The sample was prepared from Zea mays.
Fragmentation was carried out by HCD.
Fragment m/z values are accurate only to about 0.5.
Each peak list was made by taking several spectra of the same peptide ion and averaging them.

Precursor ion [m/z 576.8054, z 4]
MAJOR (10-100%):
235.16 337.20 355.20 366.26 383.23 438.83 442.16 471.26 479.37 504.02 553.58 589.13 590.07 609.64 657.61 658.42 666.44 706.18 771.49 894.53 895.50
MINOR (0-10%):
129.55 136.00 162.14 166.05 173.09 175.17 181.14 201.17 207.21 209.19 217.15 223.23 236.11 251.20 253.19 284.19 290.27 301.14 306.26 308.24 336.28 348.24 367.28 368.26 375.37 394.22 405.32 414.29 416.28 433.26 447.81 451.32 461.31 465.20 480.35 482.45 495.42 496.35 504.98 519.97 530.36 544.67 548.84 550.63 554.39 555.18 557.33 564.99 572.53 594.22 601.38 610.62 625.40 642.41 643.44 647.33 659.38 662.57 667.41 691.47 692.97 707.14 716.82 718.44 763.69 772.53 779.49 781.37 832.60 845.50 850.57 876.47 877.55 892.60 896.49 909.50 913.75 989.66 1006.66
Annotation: y1 = 175.17, y4 = 482.45, y8 = 909.50, y9 = 1006.66, y9²⁺ = 504.02, y10²⁺ = 553.58, y11²⁺ = 589.13, y12²⁺ = 657.61, y12³⁺ = 438.83, y13²⁺ = 706.18, y13³⁺ = 471.26, y16³⁺ = 609.64, y17³⁺ = 647.33, b3 = 366.26, b4 = 479.37, b5 = 642.41, b6 = 779.49, b7 = 894.53, a2 = 201.17, b4 M+1 = 480.35, b5 M+1 = 643.44, b7 M+1 = 895.50
ID: LDHIYHDPHAVPSSPRPPLR (99%)
Mods: none; Formula: C104H158N32O28; Intensity explained: 52%